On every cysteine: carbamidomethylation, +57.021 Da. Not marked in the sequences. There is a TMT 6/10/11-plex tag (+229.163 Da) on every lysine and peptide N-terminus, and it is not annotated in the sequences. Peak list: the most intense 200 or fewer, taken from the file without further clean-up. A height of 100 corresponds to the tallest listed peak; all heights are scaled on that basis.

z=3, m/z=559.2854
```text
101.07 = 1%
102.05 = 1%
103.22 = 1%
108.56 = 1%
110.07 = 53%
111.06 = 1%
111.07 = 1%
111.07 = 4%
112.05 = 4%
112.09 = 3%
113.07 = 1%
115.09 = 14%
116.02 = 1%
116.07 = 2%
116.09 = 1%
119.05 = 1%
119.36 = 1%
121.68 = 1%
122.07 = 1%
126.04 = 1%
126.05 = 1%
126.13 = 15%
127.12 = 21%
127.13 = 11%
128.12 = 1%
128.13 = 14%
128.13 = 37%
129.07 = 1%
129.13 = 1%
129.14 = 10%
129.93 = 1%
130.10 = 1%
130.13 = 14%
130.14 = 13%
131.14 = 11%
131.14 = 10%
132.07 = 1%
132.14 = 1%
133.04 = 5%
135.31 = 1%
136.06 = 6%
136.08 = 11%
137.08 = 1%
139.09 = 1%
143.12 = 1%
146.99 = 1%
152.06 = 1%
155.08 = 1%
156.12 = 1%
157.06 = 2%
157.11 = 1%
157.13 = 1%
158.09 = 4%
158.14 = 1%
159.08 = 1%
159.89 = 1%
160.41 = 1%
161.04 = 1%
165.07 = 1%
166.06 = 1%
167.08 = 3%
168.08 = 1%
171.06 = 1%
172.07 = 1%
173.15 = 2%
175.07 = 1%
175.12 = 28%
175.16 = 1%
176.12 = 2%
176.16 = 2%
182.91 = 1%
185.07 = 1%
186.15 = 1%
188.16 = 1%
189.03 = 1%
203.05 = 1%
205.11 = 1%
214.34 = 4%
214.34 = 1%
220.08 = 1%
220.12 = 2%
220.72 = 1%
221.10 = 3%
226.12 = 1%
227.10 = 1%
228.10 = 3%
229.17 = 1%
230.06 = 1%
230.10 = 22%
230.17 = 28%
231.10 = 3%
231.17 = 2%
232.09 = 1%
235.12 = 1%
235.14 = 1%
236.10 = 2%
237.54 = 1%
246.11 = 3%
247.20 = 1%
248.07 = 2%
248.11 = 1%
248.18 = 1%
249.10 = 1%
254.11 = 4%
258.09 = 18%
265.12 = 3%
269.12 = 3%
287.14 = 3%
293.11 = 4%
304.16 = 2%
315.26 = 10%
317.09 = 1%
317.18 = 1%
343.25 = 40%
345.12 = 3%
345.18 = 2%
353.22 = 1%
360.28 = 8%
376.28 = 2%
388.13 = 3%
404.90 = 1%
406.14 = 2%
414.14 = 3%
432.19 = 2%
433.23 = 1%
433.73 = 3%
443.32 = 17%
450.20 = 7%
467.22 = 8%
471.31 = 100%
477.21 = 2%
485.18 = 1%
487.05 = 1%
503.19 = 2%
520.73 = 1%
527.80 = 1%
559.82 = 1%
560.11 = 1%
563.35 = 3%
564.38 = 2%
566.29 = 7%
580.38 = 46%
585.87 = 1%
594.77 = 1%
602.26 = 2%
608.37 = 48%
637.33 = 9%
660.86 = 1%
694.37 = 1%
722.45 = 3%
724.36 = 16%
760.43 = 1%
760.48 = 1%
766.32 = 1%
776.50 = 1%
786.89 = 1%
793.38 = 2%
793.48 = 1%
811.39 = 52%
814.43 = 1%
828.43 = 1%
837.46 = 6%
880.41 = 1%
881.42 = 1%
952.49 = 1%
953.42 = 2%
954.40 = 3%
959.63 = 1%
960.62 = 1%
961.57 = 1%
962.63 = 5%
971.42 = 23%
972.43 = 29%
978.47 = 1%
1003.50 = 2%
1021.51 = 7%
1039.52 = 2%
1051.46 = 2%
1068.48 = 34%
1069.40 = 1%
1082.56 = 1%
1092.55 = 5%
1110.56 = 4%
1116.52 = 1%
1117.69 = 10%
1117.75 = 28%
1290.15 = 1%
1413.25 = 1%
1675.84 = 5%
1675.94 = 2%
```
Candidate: LQHPCSSAVYER - 0.99
Elemental formula: C69[13C]4H115N20[15N]O22S
Bonds covered: 11 of 11
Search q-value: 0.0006
Source protein: Transmembrane gamma-carboxyglutamic acid protein 4 (PRRG4, Q9BZD6)
Position in protein: 146-157
Taxon: Homo sapiens
Neutral mass: 1674.834 Da
Order taken from the database: none
Matched peaks:
mz,ion
175.12,y1 +R
304.16,y2 +E
467.22,y3 +Y
566.29,y4 +V
637.33,y5 +A
724.36,y6 +S
811.39,y7 +S
971.42,y8 +C
1068.48,y9 +P
343.25,b1 +L
471.31,b2 +Q
608.37,b3 +H
353.22,b4 2+ +P
433.23,b5 2+ +C
952.49,b6 +S
1039.52,b7 +S
1110.56,b8 +A
157.11,y1-H2O
158.09,y1-NH3
287.14,y2-NH3
450.20,y3-NH3
793.38,y7-H2O
953.42,y8-H2O
954.40,y8-NH3
477.21,y8-H2O 2+
1051.46,y9-NH3
1021.51,b7-H2O
1092.55,b8-H2O
315.26,a1
443.32,a2
580.38,a3
1082.56,a8
1675.84,prec
157.06,internal SS-H2O
159.08,internal SA
175.07,internal SS
220.08,internal CS-CO
228.10,internal SSA-H2O
230.06,internal CS-H2O
230.10,internal PC-CO
235.12,internal HP
246.11,internal SSA
248.07,internal CS
258.09,internal PC
265.12,internal YE-CO
293.11,internal YE
345.12,internal PCS
345.18,internal SSAV
406.14,internal CSSA
503.19,internal PCSSA
602.26,internal PCSSAV
101.07,immonium Q
102.05,immonium E
110.07,immonium H
112.09,immonium R-NH3
133.04,immonium C(cam)
136.08,immonium Y
230.17,whole tag
126.13,tag reporter
127.12,tag reporter
127.13,tag reporter
128.12,tag reporter
128.13,tag reporter
128.13,tag reporter
129.13,tag reporter
129.14,tag reporter
130.13,tag reporter
130.14,tag reporter
131.14,tag reporter
131.14,tag reporter
111.07,immonium H iso1
132.14,tag reporter iso1
137.08,immonium Y iso1
176.12,y1 iso1
231.10,internal PC-CO iso1
231.17,whole tag iso1

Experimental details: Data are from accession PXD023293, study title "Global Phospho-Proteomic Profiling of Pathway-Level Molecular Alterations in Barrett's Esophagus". Species of origin: Homo sapiens. Sample conditions: material: esophageal biopsy; multiplexed: Barrett's esophagus, paired adjacent normal and non-Barrett's control biopsies. Protein digestion was performed with trypsin. Mass spectrometer: Q Exactive HF-X. Fragment m/z values are singly charged equivalents where a charge could be assigned, and as recorded otherwise.